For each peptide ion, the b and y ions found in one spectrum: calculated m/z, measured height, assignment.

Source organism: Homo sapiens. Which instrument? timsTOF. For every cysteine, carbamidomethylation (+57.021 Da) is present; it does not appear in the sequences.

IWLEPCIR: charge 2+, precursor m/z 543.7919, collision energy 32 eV
288.20	13	y2+
300.17	26	b2+
413.25	16	b3+
448.23	9	y3+
542.30	19	b4+
545.29	60	y4+
639.35	12	b5+
674.33	59	y5+
787.41	100	y6+
973.49	11	y7+

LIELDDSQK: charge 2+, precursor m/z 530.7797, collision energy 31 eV
227.18	44	b2+
356.22	23	b3+
362.20	29	y3+
477.23	49	y4+
592.26	22	y5+
699.36	28	b6+
705.34	35	y6+
834.38	100	y7+
947.47	13	y8+

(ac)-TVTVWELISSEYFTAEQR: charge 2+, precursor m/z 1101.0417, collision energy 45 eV
303.18	88	y2+
432.22	75	y3+
503.26	88	y4+
604.30	92	y5+
751.37	39	y6+
1158.60	100	b10+

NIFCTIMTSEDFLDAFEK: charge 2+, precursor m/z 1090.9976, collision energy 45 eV
228.13	66	b2+
276.16	38	y2+
375.20	100	b3+
423.22	70	y3+
494.26	67	y4+
535.23	36	b4+
609.29	30	y5+
636.28	36	b5+
722.37	63	y6+
749.37	56	b6+
869.44	78	y7+
880.41	41	b7+
981.45	69	b8+
984.47	43	y8+
1068.49	35	b9+
1113.51	69	y9+
1200.54	70	y10+
1301.59	39	y11+
1432.63	26	y12+
1545.71	27	y13+

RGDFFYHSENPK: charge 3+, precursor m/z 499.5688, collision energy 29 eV
244.17	21	y2+
312.15	7	b5++
329.16	41	b3+
356.17	18	y6++
358.21	18	y3+
437.71	30	y7++
462.21	58	b7++
476.23	63	b4+
487.25	19	y4+
505.73	52	b8++
511.24	27	y8++
570.25	16	b9++
574.28	27	y5+
584.77	20	y9++
623.29	100	b5+
627.27	33	b10++
642.29	11	y10++
675.80	22	b11++
711.34	33	y6+
786.36	94	b6+
874.41	11	y7+
923.42	4	b7+
1010.45	5	b8+
1139.49	9	b9+

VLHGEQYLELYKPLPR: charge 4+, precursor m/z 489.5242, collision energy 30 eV
272.17	12	y2+
305.71	15	y5++
350.22	11	b3+
385.26	7	y3+
387.24	16	y6++
407.24	7	b4+
443.78	8	y7++
482.31	100	y4+
508.30	14	y8++
536.28	10	b5+
564.84	17	y9++
610.40	15	y5+
646.37	4	y10++
664.34	15	b6+
773.47	3	y6+
803.44	8	y13++
827.40	13	b7+
886.55	6	y7+
940.49	4	b8+
1015.59	10	y8+
1128.68	9	y9+

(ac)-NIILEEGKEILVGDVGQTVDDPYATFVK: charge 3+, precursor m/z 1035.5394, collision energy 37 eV
246.18	63	y2+
270.14	39	b2+
383.23	37	b3+
393.25	91	y3+
413.23	45	y7++
494.30	68	y4+
496.31	12	b4+
528.26	54	y9++
565.33	25	y5+
591.32	39	b10++
625.36	20	b5+
628.31	47	y11++
647.87	58	b11++
692.34	47	y12++
697.40	38	b12++
720.85	47	y13++
725.91	47	b13++
754.40	78	b6+
770.39	40	y14++
783.42	65	b14++
825.45	30	y7+
827.90	30	y15++
832.96	40	b15++
856.41	100	y16++
861.47	37	b16++
905.95	40	y17++
925.50	39	b17++
939.51	20	b8+
940.48	26	y8+
962.49	33	y18++
976.02	33	b18++
1019.03	29	y19++
1025.56	39	b19++
1055.50	73	y9+
1068.56	18	b9+
1083.07	37	b20++
1083.55	39	y20++
1140.58	30	b21++
1154.57	52	y10+
1181.64	18	b10+
1240.63	28	y23++
1255.62	35	y11+
1270.64	22	b23++
1294.73	29	b11+
1305.15	33	y24++
1306.16	33	b24++
1361.69	17	y25++
1383.68	26	y12+
1393.79	15	b12+
1440.70	19	y13+
1450.82	27	b13+
1539.77	37	y14+
1664.91	36	b15+

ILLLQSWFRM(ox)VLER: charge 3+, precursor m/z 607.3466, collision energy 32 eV
227.18	21	b2+
340.26	4	b3+
417.25	4	y3+
620.32	6	y9++
684.35	2	y10++
740.89	100	y11++
797.43	15	y12++
819.45	3	y6+
853.97	6	y13++
1152.60	2	y8+

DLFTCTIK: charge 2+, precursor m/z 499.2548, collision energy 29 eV
229.12	17	b2+
260.20	13	y2+
361.24	18	y3+
376.19	16	b3+
477.23	12	b4+
521.28	45	y4+
622.32	100	y5+
738.31	13	b6+
769.39	81	y6+
882.48	14	y7+